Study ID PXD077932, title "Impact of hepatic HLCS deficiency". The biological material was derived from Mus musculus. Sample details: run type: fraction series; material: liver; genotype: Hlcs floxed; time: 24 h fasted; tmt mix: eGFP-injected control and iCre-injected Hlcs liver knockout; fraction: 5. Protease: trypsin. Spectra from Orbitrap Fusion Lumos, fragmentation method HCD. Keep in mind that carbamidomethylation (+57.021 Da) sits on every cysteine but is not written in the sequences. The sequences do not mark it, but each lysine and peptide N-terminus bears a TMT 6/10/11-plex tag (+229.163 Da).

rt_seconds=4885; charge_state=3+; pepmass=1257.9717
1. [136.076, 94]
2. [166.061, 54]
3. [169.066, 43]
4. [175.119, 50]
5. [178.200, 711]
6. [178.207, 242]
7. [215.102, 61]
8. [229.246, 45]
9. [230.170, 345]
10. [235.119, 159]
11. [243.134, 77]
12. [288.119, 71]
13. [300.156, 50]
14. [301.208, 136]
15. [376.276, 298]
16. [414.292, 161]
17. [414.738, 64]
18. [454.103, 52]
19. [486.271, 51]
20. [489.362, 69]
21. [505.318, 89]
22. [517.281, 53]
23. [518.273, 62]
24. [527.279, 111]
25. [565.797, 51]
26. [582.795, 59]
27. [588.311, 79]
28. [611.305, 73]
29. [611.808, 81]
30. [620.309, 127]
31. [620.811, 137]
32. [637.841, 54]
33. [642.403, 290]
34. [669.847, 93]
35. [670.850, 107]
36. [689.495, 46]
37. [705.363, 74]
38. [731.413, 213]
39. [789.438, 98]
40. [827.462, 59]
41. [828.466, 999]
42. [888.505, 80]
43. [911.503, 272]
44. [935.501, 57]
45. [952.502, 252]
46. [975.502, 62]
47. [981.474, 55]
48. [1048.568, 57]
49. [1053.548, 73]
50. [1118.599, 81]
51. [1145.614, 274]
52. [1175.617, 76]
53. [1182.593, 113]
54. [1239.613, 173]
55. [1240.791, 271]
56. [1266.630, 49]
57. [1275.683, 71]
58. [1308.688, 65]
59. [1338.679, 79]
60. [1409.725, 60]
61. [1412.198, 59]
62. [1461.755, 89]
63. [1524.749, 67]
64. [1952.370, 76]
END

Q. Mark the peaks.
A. 376.276 y1 +K, 505.318 y2 +E, 731.413 y4 +PE, 828.466 y5 +P, 414.738 y5^2+, 975.502 y6 +M[Oxidation], 301.208 b1 +A, 414.292 b2 +I, 642.403 b4 +ID, 789.438 b5 +M[Oxidation], 952.502 b6 +Y, 1053.548 b7 +T, 1182.593 b8 +E, 1239.613 b9 +G, 1338.679 b10 +V, 1409.725 b11 +A, 1524.749 b12 +D, 911.503 y6-CH4SO, 1048.568 y7-CH4SO, 1145.614 y8-CH4SO, 1308.688 y9-CH4SO, 888.505 b6-CH4SO, 1118.599 b8-CH4SO, 1175.617 b9-CH4SO, 235.119 PH internal, 243.134 LE internal, 288.119 TEG internal, 300.156 ADL internal, 136.076 imm Y, 230.170 whole tag

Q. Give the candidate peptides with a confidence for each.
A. {"AIIDM[Oxidation]YTEGVADLEIMILYYPHM[Oxidation]PPEEK": 0.95, "AIIDM[Oxidation]YTEGVADLEIM[Oxidation]ILYYPHMPPEEK": 0.05}